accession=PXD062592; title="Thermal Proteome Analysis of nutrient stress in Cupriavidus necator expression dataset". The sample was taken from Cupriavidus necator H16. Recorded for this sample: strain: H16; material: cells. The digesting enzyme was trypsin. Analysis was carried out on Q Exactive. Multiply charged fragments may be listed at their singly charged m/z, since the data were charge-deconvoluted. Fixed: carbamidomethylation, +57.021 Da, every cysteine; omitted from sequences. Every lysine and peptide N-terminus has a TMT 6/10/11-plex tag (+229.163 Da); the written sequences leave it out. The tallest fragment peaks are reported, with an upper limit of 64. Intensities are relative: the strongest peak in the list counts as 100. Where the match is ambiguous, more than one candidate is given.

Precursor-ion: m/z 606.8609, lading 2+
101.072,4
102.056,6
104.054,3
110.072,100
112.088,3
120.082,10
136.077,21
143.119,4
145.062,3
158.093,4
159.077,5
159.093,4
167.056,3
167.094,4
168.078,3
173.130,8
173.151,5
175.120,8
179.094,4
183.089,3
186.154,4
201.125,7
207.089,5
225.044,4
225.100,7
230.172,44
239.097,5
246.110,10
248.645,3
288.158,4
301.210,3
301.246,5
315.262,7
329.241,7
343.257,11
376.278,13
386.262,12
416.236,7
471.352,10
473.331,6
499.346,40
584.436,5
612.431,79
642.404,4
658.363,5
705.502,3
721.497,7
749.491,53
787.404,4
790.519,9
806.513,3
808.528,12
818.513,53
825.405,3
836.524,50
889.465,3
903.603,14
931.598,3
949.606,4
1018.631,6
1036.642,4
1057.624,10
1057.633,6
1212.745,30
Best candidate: VGILHSLSGT (confidence 99%)
Modified residues: only the fixed ones | Error: -0.4 ppm | Matched intensity: 70% | Cleavages seen: 8 of 9 | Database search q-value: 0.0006 | Peptide ends: one end was not made by the enzyme
Matched peaks:
102.056 y1-H2O
110.072 H immonium
145.062 internal SG
159.077 y2-H2O
173.130 internal SL-CO
201.125 internal SL
207.089 internal HS-H2O
225.100 internal HS
230.172 intact tag
246.110 y3-H2O
288.158 internal SLS
301.246 a1
329.241 b1
386.262 b2
471.352 a3
499.346 b3
584.436 a4
612.431 b4
721.497 a5
749.491 b5
808.528 a6
818.513 b6-H2O
836.524 b6
931.598 b7-H2O
949.606 b7
1018.631 b8-H2O
1036.642 b8